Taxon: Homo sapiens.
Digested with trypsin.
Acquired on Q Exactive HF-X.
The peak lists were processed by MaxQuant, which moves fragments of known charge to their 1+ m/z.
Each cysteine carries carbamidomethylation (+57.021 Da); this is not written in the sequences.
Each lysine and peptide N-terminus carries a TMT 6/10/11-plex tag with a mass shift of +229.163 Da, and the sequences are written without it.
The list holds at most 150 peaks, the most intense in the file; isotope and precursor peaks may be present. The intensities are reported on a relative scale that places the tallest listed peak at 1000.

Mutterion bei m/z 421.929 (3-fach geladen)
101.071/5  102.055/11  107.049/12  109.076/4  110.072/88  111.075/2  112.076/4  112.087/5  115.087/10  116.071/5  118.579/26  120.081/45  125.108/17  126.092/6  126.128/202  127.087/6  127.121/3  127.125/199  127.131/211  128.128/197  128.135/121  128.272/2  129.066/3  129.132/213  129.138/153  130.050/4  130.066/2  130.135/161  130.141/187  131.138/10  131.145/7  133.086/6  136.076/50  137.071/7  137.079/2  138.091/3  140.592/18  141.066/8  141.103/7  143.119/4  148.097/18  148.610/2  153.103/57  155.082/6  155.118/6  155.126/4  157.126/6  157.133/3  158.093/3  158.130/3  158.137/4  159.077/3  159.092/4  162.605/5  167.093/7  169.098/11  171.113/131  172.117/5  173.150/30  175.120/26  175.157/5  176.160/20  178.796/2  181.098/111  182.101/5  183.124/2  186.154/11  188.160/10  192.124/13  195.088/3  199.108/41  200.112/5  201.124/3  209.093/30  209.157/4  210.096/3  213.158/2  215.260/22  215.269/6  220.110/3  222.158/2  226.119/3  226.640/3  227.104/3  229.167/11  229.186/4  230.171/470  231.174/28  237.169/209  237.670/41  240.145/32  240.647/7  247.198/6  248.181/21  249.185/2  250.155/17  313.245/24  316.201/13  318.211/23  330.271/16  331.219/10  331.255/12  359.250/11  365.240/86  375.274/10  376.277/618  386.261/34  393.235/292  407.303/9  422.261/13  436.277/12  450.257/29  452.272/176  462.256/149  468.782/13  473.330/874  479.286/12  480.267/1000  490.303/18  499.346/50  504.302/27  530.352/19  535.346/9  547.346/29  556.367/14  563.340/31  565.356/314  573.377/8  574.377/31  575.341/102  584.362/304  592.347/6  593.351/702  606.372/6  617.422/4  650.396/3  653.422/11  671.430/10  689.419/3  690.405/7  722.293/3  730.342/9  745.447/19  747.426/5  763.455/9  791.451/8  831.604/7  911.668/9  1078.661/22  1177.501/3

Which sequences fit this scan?
YSLPTPK (0.99)

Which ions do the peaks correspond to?
126.128 -> reporter ion, 127.121 -> reporter ion, 127.125 -> reporter ion, 127.131 -> reporter ion, 128.128 -> reporter ion, 128.135 -> reporter ion, 129.132 -> reporter ion, 129.138 -> reporter ion, 130.135 -> reporter ion, 130.141 -> reporter ion, 131.138 -> reporter ion, 131.145 -> reporter ion, 136.076 -> imm(Y), 137.079 -> imm(Y) iso1, 171.113 -> internal PT-CO, 172.117 -> internal PT-CO iso1, 181.098 -> internal PT-H2O, 182.101 -> internal PT-H2O iso1, 199.108 -> internal PT, 200.112 -> internal PT iso1, 201.124 -> internal SL, 230.171 -> intact tag, 231.174 -> intact tag iso1, 237.169 -> y(2)++, 237.670 -> y(2)++ iso1, 359.250 -> y(1)-NH3, 365.240 -> a(1), 376.277 -> y(1), 393.235 -> b(1), 436.277 -> y(6)++, 452.272 -> a(2), 462.256 -> b(2)-H2O, 473.330 -> y(2), 480.267 -> b(2), 556.367 -> y(3)-H2O, 565.356 -> a(3), 574.377 -> y(3), 575.341 -> b(3)-H2O, 593.351 -> b(3), 653.422 -> y(4)-H2O, 671.430 -> y(4), 690.405 -> b(4), 763.455 -> a(5), 791.451 -> b(5)

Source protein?
RNA-binding protein NOB1 (NOB1, Q9ULX3), residues 324 to 330.

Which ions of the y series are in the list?
y1, y2, y3, y4 and y6.